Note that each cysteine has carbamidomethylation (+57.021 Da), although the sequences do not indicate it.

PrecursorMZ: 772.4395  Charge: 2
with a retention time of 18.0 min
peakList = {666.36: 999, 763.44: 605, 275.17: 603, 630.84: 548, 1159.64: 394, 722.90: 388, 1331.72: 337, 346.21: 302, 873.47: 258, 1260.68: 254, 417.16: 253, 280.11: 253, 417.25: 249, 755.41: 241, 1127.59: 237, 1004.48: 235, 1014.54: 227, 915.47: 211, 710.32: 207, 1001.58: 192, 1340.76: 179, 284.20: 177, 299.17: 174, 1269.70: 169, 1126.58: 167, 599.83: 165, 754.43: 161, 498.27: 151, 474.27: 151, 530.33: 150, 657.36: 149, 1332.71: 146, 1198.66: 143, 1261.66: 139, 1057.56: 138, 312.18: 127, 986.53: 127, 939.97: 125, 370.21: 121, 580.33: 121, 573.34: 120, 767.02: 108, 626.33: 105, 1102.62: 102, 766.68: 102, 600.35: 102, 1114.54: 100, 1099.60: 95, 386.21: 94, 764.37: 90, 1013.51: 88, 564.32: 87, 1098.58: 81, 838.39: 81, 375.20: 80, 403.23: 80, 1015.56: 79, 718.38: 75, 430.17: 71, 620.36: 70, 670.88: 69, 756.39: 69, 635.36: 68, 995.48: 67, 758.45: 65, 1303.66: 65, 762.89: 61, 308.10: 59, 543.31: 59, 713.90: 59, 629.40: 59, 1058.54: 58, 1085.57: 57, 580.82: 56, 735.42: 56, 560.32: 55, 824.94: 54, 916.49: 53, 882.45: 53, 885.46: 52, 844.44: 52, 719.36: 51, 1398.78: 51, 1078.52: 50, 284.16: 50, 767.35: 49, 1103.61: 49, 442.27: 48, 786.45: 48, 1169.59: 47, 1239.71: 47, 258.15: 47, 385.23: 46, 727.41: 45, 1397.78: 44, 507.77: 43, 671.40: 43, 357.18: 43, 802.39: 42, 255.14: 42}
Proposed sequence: VLATGTKDEVLAAAGK (0.99)
Mods: none | Molecular formula: C67H118N18O23 | Mass error: +1.8 ppm | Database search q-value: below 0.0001 | Protein: Lipoprotein (MXAN_0659, Q1DEJ6) | Residues: 99-114 | Organism: Myxococcus xanthus | Neutral mass: 1542.864 Da | Residues the ladder does not order: none
Assignments: y3-NH3 (258.15), y3 (275.17), b3 (284.20), y4 (346.21), y5 (417.25), b5 (442.27), b10++ (507.77), y6 (530.33), b6 (543.31), b11++ (564.32), y12++ (580.33), b12++ (599.83), y7 (629.40), y13++ (630.84), b13++ (635.36), y14-H2O++ (657.36), y14++ (666.36), b14++ (670.88), b7 (671.40), y15-H2O++ (713.90), y15++ (722.90), y8 (758.45), p-H2O++ (763.44), b8 (786.45), y9 (873.47), b9 (915.47), b10 (1014.54), y11-NH3 (1085.57), y11 (1102.62), y12 (1159.64), b12 (1198.66), y13 (1260.68), b13 (1269.70), y14 (1331.72), b14 (1340.76), b15 (1397.78), b15 isotope (1398.78)

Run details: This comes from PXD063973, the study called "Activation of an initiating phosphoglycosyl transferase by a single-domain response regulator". Sample: Myxococcus xanthus DK 1622. Recorded for this sample: strain: DK1622 background; material: cells. The proteins underwent trypsin digestion. Measured on Orbitrap Exploris 480 (HCD).